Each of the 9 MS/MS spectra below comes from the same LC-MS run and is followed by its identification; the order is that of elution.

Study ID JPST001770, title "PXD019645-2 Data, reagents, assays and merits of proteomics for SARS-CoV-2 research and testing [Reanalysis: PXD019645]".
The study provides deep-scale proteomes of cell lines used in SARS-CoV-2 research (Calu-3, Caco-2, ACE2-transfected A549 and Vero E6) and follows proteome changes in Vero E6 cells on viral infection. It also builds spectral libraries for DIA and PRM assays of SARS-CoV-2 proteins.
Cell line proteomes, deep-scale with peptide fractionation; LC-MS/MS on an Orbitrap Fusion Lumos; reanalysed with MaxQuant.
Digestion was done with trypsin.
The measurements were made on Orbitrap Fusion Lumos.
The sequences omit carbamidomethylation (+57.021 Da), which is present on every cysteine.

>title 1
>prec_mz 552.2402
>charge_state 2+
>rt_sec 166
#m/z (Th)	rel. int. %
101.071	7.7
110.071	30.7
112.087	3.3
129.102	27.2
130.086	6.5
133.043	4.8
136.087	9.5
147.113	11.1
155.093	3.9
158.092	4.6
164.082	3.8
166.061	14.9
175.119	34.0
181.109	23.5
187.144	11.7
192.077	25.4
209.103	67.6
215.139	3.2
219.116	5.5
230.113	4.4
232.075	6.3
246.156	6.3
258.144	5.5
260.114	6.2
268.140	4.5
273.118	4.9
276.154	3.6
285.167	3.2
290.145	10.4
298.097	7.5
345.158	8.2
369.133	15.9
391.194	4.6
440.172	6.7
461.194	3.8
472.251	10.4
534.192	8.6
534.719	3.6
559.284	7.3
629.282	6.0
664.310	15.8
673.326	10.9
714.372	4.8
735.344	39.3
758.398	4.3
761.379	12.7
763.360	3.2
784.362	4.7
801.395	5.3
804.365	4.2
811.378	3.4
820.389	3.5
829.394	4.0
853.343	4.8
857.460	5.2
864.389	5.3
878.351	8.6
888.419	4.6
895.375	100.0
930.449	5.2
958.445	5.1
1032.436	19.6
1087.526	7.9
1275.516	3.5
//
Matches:
1. AHCAICTDR - firm
Theoretical neutral mass: 1102.4648 Da
Explained intensity: 58%
Measured neutral mass: 1102.466 Da
Order not shown by the fragments: I5-C6
Matched peaks: 110.071: immonium H, 112.087: immonium R-NH3, 133.043: immonium C(cam), 158.092: y1-NH3, 175.119: y1, 181.109: a2, 209.103: b2, 232.075: int CA, 273.118: y2-NH3, 290.145: y2, 298.097: int HC, 345.158: int CAI, 369.133: b3, 391.194: y3, 440.172: b4, 664.310: y5, 735.344: y6, 878.351: y7-NH3, 895.375: y7, 1032.436: y8

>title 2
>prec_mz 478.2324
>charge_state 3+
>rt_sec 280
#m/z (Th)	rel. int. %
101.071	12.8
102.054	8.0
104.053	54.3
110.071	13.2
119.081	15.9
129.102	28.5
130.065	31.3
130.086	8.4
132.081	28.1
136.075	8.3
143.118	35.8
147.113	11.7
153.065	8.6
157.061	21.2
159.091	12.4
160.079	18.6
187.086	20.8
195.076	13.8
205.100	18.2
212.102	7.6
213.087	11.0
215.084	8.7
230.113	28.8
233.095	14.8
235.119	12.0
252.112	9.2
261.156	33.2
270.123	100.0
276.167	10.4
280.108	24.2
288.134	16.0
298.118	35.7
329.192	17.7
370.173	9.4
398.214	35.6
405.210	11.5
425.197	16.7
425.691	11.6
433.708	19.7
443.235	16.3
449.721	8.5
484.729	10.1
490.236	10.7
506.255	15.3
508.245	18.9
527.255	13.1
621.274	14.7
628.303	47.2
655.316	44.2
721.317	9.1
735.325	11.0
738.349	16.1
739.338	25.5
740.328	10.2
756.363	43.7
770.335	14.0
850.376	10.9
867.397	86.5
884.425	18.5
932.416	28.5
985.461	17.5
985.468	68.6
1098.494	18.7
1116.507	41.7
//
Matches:
1. GLNSYKDPDNPGR - good
Theoretical neutral mass: 1431.6743 Da
Explained intensity: 11%
Measured neutral mass: 1431.675 Da
Order not shown by the fragments: G1-Y5, P8-D9, P11-R13
Matched peaks: 136.075: immonium Y, 143.118: a2, 329.192: y3, 443.235: y4, 449.721: y8 2+, 621.274: b12-NH3 2+, 655.316: y6, 770.335: y7

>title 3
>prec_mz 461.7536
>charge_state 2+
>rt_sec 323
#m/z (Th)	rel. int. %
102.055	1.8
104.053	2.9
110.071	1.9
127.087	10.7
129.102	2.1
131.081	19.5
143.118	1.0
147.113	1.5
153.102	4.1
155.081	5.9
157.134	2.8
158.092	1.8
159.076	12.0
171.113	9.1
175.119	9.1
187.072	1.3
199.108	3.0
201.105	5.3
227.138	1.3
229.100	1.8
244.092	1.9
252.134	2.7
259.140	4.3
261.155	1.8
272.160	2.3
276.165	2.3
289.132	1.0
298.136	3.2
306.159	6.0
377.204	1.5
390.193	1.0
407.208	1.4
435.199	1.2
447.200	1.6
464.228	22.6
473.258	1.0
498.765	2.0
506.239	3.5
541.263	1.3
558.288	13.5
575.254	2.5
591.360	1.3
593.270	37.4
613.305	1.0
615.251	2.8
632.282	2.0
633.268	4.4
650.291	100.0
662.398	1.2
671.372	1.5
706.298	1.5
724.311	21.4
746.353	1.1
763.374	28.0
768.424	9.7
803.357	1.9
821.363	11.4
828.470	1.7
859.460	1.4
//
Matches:
1. GPPLPAENK - good
Theoretical neutral mass: 921.4920 Da
Explained intensity: 13%
Measured neutral mass: 921.493 Da
Order not shown by the fragments: G1-P2, P5-E7
Matched peaks: 102.055: immonium E, 127.087: a2, 129.102: y1-H2O, 147.113: y1, 155.081: b2, 252.134: b3, 261.155: y2, 541.263: y5-NH3, 558.288: y5, 671.372: y6, 768.424: y7

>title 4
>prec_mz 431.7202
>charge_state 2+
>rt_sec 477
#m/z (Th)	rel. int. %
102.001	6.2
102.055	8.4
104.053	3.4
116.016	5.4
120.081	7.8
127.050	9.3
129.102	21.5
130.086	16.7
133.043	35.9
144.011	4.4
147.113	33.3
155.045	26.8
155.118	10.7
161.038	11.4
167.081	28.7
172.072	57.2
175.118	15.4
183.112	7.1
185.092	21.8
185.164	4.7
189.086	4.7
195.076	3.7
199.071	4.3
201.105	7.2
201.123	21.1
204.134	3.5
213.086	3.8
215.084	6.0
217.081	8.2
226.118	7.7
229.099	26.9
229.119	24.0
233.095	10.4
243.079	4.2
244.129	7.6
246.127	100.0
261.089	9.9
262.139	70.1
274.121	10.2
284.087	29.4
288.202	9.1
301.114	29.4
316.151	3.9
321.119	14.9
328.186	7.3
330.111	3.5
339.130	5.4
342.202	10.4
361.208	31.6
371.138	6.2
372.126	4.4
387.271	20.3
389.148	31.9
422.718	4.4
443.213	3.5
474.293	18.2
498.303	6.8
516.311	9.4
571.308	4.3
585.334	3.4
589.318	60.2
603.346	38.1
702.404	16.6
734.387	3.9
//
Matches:
1. CLDLVDK - firm
Theoretical neutral mass: 861.4266 Da
Explained intensity: 51%
Measured neutral mass: 861.426 Da
Order not shown by the fragments: none
Matched peaks: 129.102: y1-H2O, 130.086: y1-NH3, 133.043: a1, 147.113: y1, 201.123: int LD-CO, 229.119: int LD, 244.129: y2-H2O, 246.127: a2, 262.139: y2, 274.121: b2, 328.186: int DLV, 342.202: int LDL, 361.208: y3, 371.138: b3-H2O, 389.148: b3, 422.718: p-H2O 2+, 443.213: int DLVD, 474.293: y4, 571.308: y5-H2O, 589.318: y5, 702.404: y6

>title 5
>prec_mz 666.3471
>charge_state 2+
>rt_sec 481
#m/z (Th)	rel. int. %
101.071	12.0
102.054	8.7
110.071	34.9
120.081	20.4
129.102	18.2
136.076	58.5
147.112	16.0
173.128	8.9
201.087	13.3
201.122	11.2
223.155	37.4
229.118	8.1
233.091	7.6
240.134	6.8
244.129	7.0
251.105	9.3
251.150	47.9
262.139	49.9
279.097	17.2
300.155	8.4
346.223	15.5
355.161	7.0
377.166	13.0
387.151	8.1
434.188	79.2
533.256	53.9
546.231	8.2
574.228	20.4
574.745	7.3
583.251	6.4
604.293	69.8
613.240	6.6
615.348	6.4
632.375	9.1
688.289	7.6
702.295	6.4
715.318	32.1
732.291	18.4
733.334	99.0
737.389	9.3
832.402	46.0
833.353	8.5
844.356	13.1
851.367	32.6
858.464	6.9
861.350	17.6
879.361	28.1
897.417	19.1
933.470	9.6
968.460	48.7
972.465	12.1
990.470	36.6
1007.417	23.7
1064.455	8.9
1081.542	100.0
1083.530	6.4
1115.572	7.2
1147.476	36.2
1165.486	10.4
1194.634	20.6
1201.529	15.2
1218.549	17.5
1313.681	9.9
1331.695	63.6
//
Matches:
1. HLLACGTYQLR - firm
Theoretical neutral mass: 1330.6816 Da
Explained intensity: 27%
Measured neutral mass: 1330.680 Da
Order not shown by the fragments: G6-R11
Matched peaks: 101.071: immonium Q, 110.071: immonium H, 136.076: immonium Y, 223.155: a2, 251.150: b2, 346.223: b3-H2O, 737.389: y6, 897.417: y7, 968.460: y8, 1081.542: y9, 1194.634: y10

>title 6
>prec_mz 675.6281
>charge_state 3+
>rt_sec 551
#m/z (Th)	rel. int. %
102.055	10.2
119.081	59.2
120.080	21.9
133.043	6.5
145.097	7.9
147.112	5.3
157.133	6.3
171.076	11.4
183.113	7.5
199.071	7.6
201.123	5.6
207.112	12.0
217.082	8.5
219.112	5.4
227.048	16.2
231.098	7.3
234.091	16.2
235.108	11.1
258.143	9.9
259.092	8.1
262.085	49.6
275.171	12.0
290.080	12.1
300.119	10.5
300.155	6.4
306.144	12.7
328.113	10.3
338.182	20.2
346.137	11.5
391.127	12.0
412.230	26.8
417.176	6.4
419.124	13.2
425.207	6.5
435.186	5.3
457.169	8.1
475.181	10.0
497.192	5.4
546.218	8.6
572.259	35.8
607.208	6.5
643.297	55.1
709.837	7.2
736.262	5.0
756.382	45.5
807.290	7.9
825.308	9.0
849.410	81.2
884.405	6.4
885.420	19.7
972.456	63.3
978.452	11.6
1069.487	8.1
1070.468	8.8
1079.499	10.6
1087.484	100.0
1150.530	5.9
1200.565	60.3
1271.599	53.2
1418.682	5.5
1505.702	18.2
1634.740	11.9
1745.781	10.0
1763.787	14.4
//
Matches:
1. TCEESFALDSELACHQK - firm
Theoretical neutral mass: 2023.8615 Da
Explained intensity: 71%
Measured neutral mass: 2023.862 Da
Order not shown by the fragments: T1-C2
Matched peaks: 102.055: immonium E, 120.080: immonium F, 133.043: immonium C(cam), 147.112: y1, 199.071: int ES-H2O, 207.112: int SF-CO, 217.082: int ES, 219.112: int FA, 231.098: int EE-CO, 234.091: a2, 235.108: int SF, 258.143: y2-NH3, 259.092: int EE, 262.085: b2, 275.171: y2, 290.080: int CE, 300.155: int ALD, 306.144: int SFA, 391.127: b3, 412.230: y3, 419.124: int CEE, 435.186: int ESFA, 497.192: int ACHQ, 572.259: y4, 607.208: b5, 643.297: y5, 709.837: y12 2+, 736.262: b6-H2O, 756.382: y6, 807.290: b7-H2O, 825.308: b7, 885.420: y7, 972.456: y8, 1070.468: y9-NH3, 1087.484: y9, 1200.565: y10, 1271.599: y11, 1418.682: y12, 1505.702: y13, 1634.740: y14, 1745.781: y15-H2O, 1763.787: y15

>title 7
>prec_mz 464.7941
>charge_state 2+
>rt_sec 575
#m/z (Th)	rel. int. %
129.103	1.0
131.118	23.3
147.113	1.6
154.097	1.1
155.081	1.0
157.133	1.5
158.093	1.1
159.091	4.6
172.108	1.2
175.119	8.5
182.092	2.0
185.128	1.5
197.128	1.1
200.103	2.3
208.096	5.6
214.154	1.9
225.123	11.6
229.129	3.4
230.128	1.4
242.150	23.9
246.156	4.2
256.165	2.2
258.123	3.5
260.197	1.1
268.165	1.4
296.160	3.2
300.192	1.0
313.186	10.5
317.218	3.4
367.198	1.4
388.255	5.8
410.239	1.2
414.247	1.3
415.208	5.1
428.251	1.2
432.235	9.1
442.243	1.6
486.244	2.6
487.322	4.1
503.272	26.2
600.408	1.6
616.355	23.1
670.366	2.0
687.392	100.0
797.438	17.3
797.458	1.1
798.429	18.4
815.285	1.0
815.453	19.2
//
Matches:
1. LQSIVAGLK - good
Theoretical neutral mass: 927.5753 Da
Explained intensity: 15%
Measured neutral mass: 927.574 Da
Order not shown by the fragments: L1-Q2
Matched peaks: 129.103: y1-H2O, 147.113: y1, 214.154: a2, 225.123: b2-NH3, 242.150: b2, 260.197: y2, 300.192: y3-NH3, 317.218: y3, 388.255: y4, 487.322: y5, 600.408: y6

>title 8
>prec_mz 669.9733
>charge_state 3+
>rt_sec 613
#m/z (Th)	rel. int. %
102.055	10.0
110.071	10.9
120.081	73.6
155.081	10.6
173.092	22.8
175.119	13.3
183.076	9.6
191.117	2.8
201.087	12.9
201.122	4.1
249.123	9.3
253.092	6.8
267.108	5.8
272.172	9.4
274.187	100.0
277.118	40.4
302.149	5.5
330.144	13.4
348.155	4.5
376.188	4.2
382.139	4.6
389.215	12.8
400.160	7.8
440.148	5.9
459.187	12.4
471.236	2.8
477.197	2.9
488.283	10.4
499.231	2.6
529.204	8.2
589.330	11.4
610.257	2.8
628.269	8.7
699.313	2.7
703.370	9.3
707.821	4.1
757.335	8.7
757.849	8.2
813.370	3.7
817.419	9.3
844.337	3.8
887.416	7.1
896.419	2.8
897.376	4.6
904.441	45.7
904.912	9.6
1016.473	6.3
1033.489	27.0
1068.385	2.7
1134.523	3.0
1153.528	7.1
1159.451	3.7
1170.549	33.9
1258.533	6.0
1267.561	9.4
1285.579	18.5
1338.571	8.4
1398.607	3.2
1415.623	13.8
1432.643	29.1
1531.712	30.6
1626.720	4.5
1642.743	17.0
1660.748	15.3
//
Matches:
1. EAFEVFDHESNNTVDVR - firm
Theoretical neutral mass: 2006.8970 Da
Explained intensity: 85%
Measured neutral mass: 2006.898 Da
Order not shown by the fragments: E1-A2
Matched peaks: 102.055: a1, 110.071: immonium H, 120.081: immonium F, 173.092: a2, 175.119: y1, 183.076: b2-H2O, 201.087: b2, 201.122: int TV, 249.123: int FE-CO, 253.092: int DH, 267.108: int HE, 274.187: y2, 277.118: int FE, 330.144: b3-H2O, 348.155: b3, 376.188: int FEV, 389.215: y3, 400.160: int FDH, 459.187: b4-H2O, 477.197: b4, 488.283: y4, 499.231: int VFDH, 529.204: int FDHE, 589.330: y5, 703.370: y6, 707.821: y12-H2O 2+, 757.849: y13-NH3 2+, 817.419: y7, 887.416: y8-NH3, 904.441: y8, 1033.489: y9, 1153.528: y10-NH3, 1170.549: y10, 1267.561: y11-H2O, 1285.579: y11, 1415.623: y12-NH3, 1432.643: y12, 1531.712: y13, 1642.743: y14-H2O, 1660.748: y14

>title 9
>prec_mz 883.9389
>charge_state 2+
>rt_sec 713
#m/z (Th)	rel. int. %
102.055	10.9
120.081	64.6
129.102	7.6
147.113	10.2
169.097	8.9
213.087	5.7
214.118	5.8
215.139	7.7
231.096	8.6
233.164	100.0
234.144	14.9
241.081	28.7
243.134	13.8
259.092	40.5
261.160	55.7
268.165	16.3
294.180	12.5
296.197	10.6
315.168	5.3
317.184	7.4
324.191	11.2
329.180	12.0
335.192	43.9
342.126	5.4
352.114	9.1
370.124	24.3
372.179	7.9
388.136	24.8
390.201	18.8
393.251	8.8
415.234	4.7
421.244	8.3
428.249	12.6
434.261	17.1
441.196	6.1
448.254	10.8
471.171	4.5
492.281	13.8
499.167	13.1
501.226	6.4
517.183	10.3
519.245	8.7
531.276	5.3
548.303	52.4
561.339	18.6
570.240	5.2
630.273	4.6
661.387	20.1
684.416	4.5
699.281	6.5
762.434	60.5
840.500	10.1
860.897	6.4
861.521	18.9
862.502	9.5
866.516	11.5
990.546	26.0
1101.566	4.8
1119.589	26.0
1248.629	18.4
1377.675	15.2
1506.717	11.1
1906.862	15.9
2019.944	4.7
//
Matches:
1. FLEEEEEVTINVTSK - firm
Theoretical neutral mass: 1765.8622 Da
Explained intensity: 74%
Measured neutral mass: 1765.863 Da
Order not shown by the fragments: F1-L2, E7-V8
Matched peaks: 102.055: immonium E, 120.081: immonium F, 129.102: y1-H2O, 147.113: y1, 214.118: int NV, 215.139: int TI, 231.096: int EE-CO, 233.164: a2, 234.144: y2, 241.081: int EE-H2O, 243.134: int LE, 259.092: int EE, 261.160: b2, 315.168: int NVT, 317.184: y3-H2O, 329.180: int TIN, 335.192: y3, 370.124: int EEE-H2O, 372.179: int LEE, 388.136: int EEE, 390.201: b3, 428.249: int VTIN, 434.261: y4, 519.245: b4, 531.276: y5-NH3, 548.303: y5, 630.273: b5-H2O, 661.387: y6, 762.434: y7, 990.546: y9, 1119.589: y10, 1248.629: y11, 1377.675: y12, 1506.717: y13